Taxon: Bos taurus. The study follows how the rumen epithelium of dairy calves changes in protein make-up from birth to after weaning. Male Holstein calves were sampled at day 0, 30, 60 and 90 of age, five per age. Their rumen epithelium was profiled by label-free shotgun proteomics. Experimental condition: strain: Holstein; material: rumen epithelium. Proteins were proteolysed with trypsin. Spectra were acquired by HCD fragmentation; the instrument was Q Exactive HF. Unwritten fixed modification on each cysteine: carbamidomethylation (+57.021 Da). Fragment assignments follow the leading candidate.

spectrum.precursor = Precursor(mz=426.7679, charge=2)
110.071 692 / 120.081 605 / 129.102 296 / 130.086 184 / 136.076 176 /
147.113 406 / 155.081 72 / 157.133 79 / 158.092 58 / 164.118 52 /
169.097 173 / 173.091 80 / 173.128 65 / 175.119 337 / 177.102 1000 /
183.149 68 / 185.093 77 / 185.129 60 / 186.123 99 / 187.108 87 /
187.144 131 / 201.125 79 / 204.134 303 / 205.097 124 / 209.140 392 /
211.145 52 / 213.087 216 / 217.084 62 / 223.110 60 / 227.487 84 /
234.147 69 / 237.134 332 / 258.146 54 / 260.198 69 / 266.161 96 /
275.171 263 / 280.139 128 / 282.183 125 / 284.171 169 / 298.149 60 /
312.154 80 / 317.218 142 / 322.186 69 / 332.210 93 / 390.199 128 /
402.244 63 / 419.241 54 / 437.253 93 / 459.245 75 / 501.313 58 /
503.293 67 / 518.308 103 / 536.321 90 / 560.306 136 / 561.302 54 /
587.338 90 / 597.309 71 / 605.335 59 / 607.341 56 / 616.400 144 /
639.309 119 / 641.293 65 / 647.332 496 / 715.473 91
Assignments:
147.113  y1
204.134  y2
317.218  y3
616.400  y6
715.473  y7
237.134  b2
437.253  b4
536.321  b5
129.102  y1-H2O
130.086  y1-NH3
186.123  y2-H2O
187.108  y2-NH3
332.210  b3-H2O
419.241  b4-H2O
518.308  b5-H2O
209.140  a2
110.071  H immonium
Top hit: HVLSVLGK
ID confidence: confident, 99%
Competing matches: n/a
Modified residues: none
Monoisotopic mass: 851.5229 Da
Backbone bonds with an ion: 6 of 7
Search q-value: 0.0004
Source protein: Glutathione synthetase (GSS, Q5EAC2)
Residues: 165-172
Protein's organism: Bos taurus
Measured neutral mass: 851.521 Da
Residues whose order the peaks leave open: L3-S4
Likely co-fragmented peptide: GFSGLDGAK/2 at m/z 426.22, with b2 205.097, y3 275.171, y4 390.199, y6 560.306, y7 647.332